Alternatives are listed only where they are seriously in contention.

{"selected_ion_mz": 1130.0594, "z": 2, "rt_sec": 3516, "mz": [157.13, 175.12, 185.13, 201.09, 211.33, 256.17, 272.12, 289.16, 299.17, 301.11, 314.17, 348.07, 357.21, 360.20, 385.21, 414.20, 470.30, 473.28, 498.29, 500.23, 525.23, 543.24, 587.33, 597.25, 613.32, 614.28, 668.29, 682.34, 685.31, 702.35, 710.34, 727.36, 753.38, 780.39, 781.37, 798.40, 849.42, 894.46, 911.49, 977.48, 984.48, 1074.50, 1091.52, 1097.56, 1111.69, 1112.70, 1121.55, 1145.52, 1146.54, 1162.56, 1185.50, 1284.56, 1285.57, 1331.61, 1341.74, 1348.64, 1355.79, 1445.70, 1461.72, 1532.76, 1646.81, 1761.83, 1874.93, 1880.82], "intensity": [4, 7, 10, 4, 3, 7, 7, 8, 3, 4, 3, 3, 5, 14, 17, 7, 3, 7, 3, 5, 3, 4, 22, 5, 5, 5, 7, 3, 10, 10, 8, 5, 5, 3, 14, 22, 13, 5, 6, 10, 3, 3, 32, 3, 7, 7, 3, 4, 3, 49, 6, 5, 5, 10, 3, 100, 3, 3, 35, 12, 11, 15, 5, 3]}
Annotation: y11 = 1348.64; y10 = 1162.56; y12 = 1461.72; y9 = 1091.52; y5 = 587.33; b8 = 798.40; b4 = 385.21; y15 = 1761.83; b8-17 = 781.37; y3 = 360.20; y7 = 849.42; y13 = 1532.76; y14 = 1646.81; y8 = 977.48; y11-17 = 1331.61; y6 = 702.35; b2 = 185.13; b7-17 = 710.34; y2 = 289.16; b3 = 256.17; y4 = 473.28; int LDNA = 414.20; y1 = 175.12; int AAE = 272.12; b9 = 911.49; y16 = 1874.93; b7 = 727.36; b6 = 613.32; b9-17 = 894.46; a4 = 357.21; int AE = 201.09; int DNA = 301.11; a2 = 157.13; b8-18 = 780.39; int AEL = 314.17; b5 = 498.29; int NAI = 299.17; b10 = 1097.56; a5 = 470.30; y9-17 = 1074.50; p-17^2+ = 1121.55
Best hit: IAAELDNAIWANQFDNLANR
Match confidence: confident
Molecular formula: C99H151N29O32 | Intensity explained: 83% | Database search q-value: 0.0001 | Source protein: cysteine synthase (cysM, P72662) | Residues: 134-153 | Organism: Synechocystis sp. | Measured neutral mass: 2258.104 Da

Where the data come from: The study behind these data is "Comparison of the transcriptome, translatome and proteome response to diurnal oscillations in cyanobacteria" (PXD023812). Source organism: Synechocystis sp. PCC 6803 substr. GT-I. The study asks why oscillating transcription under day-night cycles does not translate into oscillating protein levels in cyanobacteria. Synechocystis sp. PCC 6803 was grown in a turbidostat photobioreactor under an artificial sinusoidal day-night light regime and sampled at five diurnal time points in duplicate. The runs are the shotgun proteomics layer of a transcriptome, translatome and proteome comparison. Recorded for this sample: strain: PCC 6803 substrain GT-I; material: cells; medium: BG-11; setting: turbidostat photobioreactor, artificial day-night light regime, 7% CO2. The proteins had been digested by trypsin. Instrument: Q Exactive HF (fragmentation by HCD).